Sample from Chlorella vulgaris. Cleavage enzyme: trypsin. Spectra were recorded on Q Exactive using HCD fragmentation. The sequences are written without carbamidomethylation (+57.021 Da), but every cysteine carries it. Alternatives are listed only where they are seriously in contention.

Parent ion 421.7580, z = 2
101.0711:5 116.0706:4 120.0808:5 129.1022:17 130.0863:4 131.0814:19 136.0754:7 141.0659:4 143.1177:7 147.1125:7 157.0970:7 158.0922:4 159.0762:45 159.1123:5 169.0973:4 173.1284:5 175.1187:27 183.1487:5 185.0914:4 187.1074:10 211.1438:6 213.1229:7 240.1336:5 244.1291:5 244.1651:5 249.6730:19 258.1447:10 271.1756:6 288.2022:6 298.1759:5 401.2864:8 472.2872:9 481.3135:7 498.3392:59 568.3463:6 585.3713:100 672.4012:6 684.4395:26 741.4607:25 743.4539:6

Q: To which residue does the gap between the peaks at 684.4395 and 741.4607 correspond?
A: A residue mass of 57.0215, that of glycine (G), matches the observed gap of 57.0212.

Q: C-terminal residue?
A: R (arginine).

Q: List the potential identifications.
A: TGVSPLLR
Confidence: firm

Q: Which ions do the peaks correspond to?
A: 129.1022 internal GV-28 | 131.0814 a_2 | 141.0659 b_2-18 | 157.0970 internal GV | 158.0922 y_1-17 | 159.0762 b_2 | 159.1123 internal VS-28 | 169.0973 internal VS-18 | 175.1187 y_1 | 183.1487 internal PL-28 | 185.0914 internal SP | 187.1074 internal VS | 211.1438 internal PL | 240.1336 b_3-18 | 244.1291 internal GVS | 249.6730 y_4(2+) | 258.1447 b_3 | 271.1756 y_2-17 | 288.2022 y_2 | 298.1759 internal SPL | 401.2864 y_3 | 481.3135 y_4-17 | 498.3392 y_4 | 568.3463 y_5-17 | 585.3713 y_5 | 684.4395 y_6 | 741.4607 y_7

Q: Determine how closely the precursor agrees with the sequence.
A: The error is -0.8 ppm relative to the theoretical m/z of 421.7584.

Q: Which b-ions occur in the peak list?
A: b2 and b3.

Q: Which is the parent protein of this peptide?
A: Photosystem I reaction center subunit XI, chloroplastic (D9Q98_005227, A0A9D4YXF8), residues 74 to 81.